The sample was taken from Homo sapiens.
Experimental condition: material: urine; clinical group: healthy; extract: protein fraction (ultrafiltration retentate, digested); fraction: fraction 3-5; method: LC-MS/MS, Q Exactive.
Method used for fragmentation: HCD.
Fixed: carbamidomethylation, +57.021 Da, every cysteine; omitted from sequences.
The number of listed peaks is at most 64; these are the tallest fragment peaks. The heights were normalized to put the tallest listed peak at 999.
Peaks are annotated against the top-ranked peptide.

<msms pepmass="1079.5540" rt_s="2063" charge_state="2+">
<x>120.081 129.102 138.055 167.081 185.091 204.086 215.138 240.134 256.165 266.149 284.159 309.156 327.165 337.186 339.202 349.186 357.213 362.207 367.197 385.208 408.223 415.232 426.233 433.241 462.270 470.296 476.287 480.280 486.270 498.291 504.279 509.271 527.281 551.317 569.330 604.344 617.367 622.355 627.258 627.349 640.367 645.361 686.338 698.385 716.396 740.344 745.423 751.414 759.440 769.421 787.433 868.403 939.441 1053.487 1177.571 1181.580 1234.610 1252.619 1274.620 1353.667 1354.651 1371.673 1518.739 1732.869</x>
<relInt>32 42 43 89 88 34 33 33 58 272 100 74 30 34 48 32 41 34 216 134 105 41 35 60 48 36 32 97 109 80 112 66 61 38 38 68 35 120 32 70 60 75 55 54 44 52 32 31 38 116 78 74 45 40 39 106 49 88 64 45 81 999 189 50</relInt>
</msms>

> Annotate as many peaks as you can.
1371.673 → y13
266.149 → internal PSV-H2O
1518.739 → y14
385.208 → internal PSVT
622.355 → b7-H2O
769.421 → b8-H2O
504.279 → y5
486.270 → y5-H2O
408.223 → b5-H2O
284.159 → internal PSV
167.081 → internal PS-H2O
185.091 → internal PS
1354.651 → y13-NH3
498.291 → internal PSVTL
787.433 → b8
645.361 → internal PSVTLF
309.156 → b4-H2O
509.271 → b6-H2O
1274.620 → y12
527.281 → b6
433.241 → y4
640.367 → b7
686.338 → y13++
1732.869 → y16
1353.667 → y13-H2O
415.232 → y4-H2O
1177.571 → y11
759.440 → a8
426.233 → b5
362.207 → internal TLF
215.138 → internal TL
240.134 → b3
120.081 → imm F
627.258 → internal PPSSEE
745.423 → y7
327.165 → b4

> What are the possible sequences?
- AAPSVTLFPPSSEELQANKAT | 0.99